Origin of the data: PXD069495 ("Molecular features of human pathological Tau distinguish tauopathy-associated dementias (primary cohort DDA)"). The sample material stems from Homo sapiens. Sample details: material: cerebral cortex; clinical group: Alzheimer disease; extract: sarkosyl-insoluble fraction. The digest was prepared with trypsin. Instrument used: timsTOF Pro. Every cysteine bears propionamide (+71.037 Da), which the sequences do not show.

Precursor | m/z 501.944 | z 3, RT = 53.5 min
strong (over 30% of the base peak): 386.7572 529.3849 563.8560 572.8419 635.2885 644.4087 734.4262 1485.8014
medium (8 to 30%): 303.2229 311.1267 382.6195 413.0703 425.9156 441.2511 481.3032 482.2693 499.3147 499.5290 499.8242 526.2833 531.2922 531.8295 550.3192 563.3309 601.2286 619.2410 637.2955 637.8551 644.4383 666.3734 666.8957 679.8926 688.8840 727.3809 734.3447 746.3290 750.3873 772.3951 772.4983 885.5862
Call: QTMEELKDLLKR - 90%
Elemental formula: C64H114N18O21S | Bonds covered: 5 of 11 | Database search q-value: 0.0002 | From protein: Hepatocyte growth factor-regulated tyrosine kinase substrate (HGS, O14964) | Protein positions: 87-98 | Species: Homo sapiens | Precursor neutral mass: 1502.810 Da | Order not fixed by the main ion series: Q1-T2, M3-E5, L9-R12
Annotated peaks: 644.41 [y5+], 529.38 [y4+], 386.76 [y6++], 601.23 [b5-H2O+], 772.50 [y6+], 885.59 [y7+], 637.86 [y10++], 619.24 [b5+], 563.33 [y9-H2O++], 499.31 [y8-NH3++]